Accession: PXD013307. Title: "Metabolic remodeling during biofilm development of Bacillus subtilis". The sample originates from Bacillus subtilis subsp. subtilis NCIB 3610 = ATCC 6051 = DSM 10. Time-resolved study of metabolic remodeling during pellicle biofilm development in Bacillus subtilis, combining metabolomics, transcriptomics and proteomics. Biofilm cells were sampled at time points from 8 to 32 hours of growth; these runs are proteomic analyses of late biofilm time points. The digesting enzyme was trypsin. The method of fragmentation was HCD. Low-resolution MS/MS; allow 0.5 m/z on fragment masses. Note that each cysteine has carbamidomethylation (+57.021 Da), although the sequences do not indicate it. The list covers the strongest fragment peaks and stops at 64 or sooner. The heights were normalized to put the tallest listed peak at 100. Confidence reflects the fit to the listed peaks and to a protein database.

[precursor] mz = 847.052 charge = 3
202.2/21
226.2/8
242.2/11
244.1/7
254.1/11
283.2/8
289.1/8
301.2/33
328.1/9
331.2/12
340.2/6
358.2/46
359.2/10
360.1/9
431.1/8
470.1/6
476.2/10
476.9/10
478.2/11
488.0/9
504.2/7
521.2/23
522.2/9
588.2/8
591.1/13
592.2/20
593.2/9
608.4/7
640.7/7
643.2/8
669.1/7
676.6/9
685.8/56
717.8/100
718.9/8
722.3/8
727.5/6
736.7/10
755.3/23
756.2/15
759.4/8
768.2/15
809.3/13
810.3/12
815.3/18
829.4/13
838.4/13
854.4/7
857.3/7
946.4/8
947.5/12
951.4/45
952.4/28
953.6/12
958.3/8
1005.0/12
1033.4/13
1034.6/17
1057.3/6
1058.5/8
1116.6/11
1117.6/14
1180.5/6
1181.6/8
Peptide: SNSGWTSTDHTGEEVPVYAYGPGK (fairly confident)
Explained intensity: 33%
Backbone bonds with an ion: 9 of 23
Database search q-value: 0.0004
From protein: Alkaline phosphatase 4 (phoA, P19406)
Organism: Bacillus subtilis
Observed mass: 2538.134 Da
Fragment assignments: 358.2: y4, 951.4: y9, 301.2: y3, 952.4: y9 iso1, 521.2: y5, 755.3: y7, 592.2: y6, 476.2: y9²⁺, 359.2: y4 iso1, 328.1: b4-H2O, 522.2: y5 iso1, 593.2: y6 iso1, 289.1: b3, 588.2: b11²⁺, 283.2: y3-H2O, 854.4: y8, 340.2: y4-H2O